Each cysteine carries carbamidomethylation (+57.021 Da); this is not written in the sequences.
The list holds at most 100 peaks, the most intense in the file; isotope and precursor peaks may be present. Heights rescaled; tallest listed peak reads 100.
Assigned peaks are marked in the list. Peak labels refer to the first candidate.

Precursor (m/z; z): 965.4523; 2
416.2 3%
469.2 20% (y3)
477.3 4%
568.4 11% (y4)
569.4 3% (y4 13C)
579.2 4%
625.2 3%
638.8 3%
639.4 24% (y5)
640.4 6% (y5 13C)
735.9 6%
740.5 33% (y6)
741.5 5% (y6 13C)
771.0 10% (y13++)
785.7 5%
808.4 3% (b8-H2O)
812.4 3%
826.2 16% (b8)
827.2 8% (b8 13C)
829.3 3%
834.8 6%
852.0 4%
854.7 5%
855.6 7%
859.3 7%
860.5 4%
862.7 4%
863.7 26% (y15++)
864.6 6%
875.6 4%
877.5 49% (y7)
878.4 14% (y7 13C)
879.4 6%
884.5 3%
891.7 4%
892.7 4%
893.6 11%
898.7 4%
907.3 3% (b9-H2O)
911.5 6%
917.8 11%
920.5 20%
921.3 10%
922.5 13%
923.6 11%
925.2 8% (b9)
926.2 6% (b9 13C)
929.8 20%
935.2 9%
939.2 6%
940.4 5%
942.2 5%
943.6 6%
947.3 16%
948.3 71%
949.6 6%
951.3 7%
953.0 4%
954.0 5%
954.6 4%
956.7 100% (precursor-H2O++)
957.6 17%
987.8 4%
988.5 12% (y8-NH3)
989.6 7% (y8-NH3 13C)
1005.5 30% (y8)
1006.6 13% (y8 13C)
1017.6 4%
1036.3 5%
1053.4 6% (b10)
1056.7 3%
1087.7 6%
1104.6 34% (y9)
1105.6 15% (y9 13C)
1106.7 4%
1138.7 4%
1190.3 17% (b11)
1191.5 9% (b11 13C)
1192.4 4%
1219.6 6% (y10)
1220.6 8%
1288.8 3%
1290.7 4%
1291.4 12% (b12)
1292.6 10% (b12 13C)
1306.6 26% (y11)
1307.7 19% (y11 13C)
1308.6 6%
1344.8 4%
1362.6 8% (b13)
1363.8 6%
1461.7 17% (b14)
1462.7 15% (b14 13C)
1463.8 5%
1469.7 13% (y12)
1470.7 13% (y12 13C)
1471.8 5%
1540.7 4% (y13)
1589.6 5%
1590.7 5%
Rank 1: FGGQAYSDVQHTAVQCR[Label:13C(6)] (0.99)
Chemical formula: C75[13C]6H122N26O27S
Precursor mass error: +0.3 ppm
From protein: TM2 domain-containing protein 2 (Tm2d2, Q8R0I4)
Residues: 105-121
Organism: Mus musculus
Observed mass: 1928.890 Da
Order not fixed by the main ion series: F1-G2, G3-Q4, Q15-R17

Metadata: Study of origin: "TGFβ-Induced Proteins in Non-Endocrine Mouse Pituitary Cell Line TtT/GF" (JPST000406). Sample species: Mus musculus. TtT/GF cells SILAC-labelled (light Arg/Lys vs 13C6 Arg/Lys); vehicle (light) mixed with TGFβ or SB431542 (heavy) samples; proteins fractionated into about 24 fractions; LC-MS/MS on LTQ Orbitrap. Experimental condition: strain: TtT/GF; material: cultured cells; silac mix: vehicle (light) and SB431542 TGFβ receptor I inhibitor (heavy); fraction: fraction 15. The digestion used trypsin. Analysis was carried out on LTQ Orbitrap. Fragment masses are of low resolution, good to about 0.5 m/z.